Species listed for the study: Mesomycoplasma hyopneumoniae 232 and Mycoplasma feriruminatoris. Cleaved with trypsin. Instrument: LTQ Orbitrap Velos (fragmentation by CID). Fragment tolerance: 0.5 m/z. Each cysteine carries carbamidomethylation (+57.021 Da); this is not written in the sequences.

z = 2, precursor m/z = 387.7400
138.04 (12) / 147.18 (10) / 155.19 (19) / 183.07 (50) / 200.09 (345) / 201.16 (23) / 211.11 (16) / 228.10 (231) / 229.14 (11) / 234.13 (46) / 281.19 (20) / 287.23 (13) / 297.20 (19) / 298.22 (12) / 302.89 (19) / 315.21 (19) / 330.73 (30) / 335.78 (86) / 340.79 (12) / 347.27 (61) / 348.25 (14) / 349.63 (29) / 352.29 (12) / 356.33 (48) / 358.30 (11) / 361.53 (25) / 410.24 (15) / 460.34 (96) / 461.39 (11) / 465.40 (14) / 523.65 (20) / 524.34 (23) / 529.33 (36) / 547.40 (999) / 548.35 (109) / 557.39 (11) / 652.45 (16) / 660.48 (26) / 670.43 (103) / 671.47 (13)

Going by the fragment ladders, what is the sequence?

Charge 2+ and m/z 387.7400 put the neutral mass of the precursor at 773.465 Da.

y ions, from the C-terminus, starting at water plus a proton (19.018):
y2 234.13: +215.11 = possibly K/Q + S, or N + T (order not shown)
y3 347.27: +113.14 = L/I
y4 460.34: +113.07 = L/I
y5 547.40: +87.06 = S
y6 660.48: +113.08 = L/I
From the end of the y ladder to the whole peptide (MH+): 113.99 = N

These steps get as far as NLSLL(215.11 Da), leaving the gaps open. L stands for leucine or isoleucine, which have the same mass.

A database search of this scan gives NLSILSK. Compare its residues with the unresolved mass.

The gap of 215.11 is SK, calculated 215.127.
Peptide mass: 773.465 Da (calculated).

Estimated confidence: very high
Peak identities:
200.09,a2
228.10,b2
234.13,y2
330.73,y6++
347.27,y3
460.34,y4
461.39,y4 isotope
524.34,b5-NH3
529.33,y5-H2O
547.40,y5
548.35,y5 isotope
660.48,y6